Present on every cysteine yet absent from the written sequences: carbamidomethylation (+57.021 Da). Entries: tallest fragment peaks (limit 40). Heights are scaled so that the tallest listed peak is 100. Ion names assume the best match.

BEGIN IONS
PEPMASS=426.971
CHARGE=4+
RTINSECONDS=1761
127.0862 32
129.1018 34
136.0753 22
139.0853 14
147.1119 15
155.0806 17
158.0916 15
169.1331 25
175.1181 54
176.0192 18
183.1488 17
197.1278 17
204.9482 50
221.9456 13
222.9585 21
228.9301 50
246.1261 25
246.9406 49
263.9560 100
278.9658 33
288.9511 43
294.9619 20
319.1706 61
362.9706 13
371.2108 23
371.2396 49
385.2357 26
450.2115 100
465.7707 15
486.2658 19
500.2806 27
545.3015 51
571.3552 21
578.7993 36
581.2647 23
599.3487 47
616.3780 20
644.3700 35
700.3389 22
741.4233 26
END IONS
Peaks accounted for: y1 +R = 175.1181, y3 +GS = 319.1706, y4 +M = 450.2115, b4 = 486.2658, b5 +I = 599.3487, b10++ = 578.7993, y1-NH3 = 158.0916, b2-NH3++ = 127.0862, a3 = 371.2396, a5 = 571.3552
Best match: RIESIKEGQDVMGSR
Probability: 90%
Also possible: none
Molecular formula: C69H121N23O25S
Intensity explained: 33%
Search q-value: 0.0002
Protein: Protein RecA (recA, A0A0K2GE94)
Protein positions: 229-243
Species: Nitrospira moscoviensis
Observed mass: 1703.855 Da
Order not shown by the fragments: R1-S4, K6-D10, G13-S14

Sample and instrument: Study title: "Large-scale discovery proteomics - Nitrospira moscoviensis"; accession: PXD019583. In terms of species, the sample is from Nitrospira moscoviensis. Sample conditions: run type: fraction series; strain: M-1; genome: NZ_CP011801.1; material: cells; medium: NOB mineral salts medium with nitrite; setting: membrane bioreactor, steady state; extract: soluble protein fraction, high pH reversed-phase fractionated; fraction: high pH fraction 3. Proteolytic enzyme: trypsin. MS/MS acquired on Q Exactive.